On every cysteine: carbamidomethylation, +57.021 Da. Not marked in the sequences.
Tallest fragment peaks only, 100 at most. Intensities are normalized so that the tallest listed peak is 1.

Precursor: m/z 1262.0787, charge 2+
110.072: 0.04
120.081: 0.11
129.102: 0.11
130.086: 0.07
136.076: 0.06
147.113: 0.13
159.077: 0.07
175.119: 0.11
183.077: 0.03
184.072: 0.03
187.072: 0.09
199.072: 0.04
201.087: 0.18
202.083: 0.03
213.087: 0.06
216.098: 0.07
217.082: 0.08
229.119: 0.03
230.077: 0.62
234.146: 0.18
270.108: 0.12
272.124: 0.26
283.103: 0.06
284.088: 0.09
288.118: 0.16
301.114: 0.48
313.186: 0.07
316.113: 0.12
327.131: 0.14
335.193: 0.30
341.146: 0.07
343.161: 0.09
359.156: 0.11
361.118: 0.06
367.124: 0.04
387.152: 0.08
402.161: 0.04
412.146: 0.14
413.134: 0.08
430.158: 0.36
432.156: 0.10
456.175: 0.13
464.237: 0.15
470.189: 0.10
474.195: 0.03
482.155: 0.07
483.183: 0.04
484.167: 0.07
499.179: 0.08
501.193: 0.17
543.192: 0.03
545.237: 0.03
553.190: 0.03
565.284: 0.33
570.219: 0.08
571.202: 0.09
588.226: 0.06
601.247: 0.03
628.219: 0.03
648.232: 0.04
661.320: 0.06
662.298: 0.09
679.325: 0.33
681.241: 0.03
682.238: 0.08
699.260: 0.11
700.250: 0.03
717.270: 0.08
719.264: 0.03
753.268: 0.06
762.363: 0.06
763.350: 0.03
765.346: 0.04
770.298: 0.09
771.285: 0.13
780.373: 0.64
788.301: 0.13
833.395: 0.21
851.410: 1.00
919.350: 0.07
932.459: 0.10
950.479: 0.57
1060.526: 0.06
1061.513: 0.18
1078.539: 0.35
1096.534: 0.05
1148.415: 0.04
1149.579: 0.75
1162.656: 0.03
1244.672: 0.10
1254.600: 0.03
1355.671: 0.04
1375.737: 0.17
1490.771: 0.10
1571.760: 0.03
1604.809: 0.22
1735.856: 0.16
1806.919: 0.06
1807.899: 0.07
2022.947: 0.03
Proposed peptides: {"NDAEASEAMNDILAQVATNTETSK": "99%"}
Modified residues: none; Elemental formula: C101H167N29O44S; Precursor mass error: -0.6 ppm; Share of listed intensity explained: 86%; Bond coverage: 21 of 23; Order not fixed by the main ion series: N1-D2
Labelled peaks: y1+ 147.113 | y2+ 234.146 | y3+ 335.193 | y4+ 464.237 | y5+ 565.284 | y6+ 679.325 | y7+ 780.373 | y8+ 851.410 | y9+ 950.479 | y10+ 1078.539 | y11+ 1149.579 | y13+ 1375.737 | y14+ 1490.771 | y15+ 1604.809 | y16+ 1735.856 | y19+ 2022.947 | b2+ 230.077 | b3+ 301.114 | b4+ 430.158 | b5+ 501.193 | b6+ 588.226 | b7+ 717.270 | b8+ 788.301 | b9+ 919.350 | b11+ 1148.415 | y1-H2O+ 129.102 | y1-NH3+ 130.086 | y6-H2O+ 661.320 | y6-NH3+ 662.298 | y7-H2O+ 762.363 | y7-NH3+ 763.350 | y8-H2O+ 833.395 | y9-H2O+ 932.459 | y10-H2O+ 1060.526 | y10-NH3+ 1061.513 | b3-H2O+ 283.103 | b3-NH3+ 284.088 | b4-H2O+ 412.146 | b4-NH3+ 413.134 | b5-H2O+ 483.183 | b5-NH3+ 484.167 | b6-H2O+ 570.219 | b6-NH3+ 571.202 | b7-H2O+ 699.260 | b7-NH3+ 700.250 | b8-H2O+ 770.298 | b8-NH3+ 771.285 | a2+ 202.083 | a4+ 402.161 | internal-AS 159.077 | internal-AE-H2O 183.077 | internal-DA 187.072 | internal-SE-H2O 199.072 | internal-AE 201.087 | internal-TN 216.098 | internal-SE 217.082 | internal-DI 229.119 | internal-EAS-H2O 270.108 | internal-AEA 272.124 | internal-EAS 288.118 | internal-LAQ 313.186 | internal-DAE 316.113 | internal-NDI 343.161 | internal-AEAS 359.156 | internal-MND 361.118 | internal-DAEA 387.152 | internal-AMND 432.156

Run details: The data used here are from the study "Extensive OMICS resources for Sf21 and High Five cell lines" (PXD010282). Species listed for the study: Spodoptera frugiperda and Trichoplusia ni. Cleaved with trypsin. Fragment peaks have been charge-reduced to 1+ wherever their charge could be determined.